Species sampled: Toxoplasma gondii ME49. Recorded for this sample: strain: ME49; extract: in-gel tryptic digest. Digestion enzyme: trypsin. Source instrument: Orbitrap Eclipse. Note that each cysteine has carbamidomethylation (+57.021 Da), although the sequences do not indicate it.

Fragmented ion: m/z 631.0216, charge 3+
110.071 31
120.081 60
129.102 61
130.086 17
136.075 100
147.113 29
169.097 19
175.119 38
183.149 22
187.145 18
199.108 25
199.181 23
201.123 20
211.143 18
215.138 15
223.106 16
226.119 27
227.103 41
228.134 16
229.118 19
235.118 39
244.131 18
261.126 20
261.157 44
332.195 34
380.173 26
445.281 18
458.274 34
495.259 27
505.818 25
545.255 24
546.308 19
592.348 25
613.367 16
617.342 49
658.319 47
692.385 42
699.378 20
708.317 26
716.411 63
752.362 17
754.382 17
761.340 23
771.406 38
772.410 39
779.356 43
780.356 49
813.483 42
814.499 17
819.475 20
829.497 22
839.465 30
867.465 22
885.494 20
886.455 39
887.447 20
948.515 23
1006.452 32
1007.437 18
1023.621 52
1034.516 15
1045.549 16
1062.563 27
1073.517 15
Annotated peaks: immonium F 120.081; y1-H2O 129.102; y1-NH3 130.086; y1 147.113; b2-NH3 226.119; int. GVA 228.134; y2-NH3 244.131; y2 261.157; int. LFA 332.195; y4 445.281; b5 546.308; y5 592.348; b6 617.342; b7-NH3 699.378; b7 716.411; y7 819.475; b8 829.497; y8 948.515; y9 1062.563
Call: KNFGVAVINENLFALNK
P(correct): 0.99
Modified residues: none; Molecular formula: C87H139N23O24; Backbone bonds with an ion: 10 of 16; Protein: Pyrophosphate--fructose 6-phosphate 1-phosphotransferase (PFKII, A0A125YKV6); Neutral mass: 1890.043 Da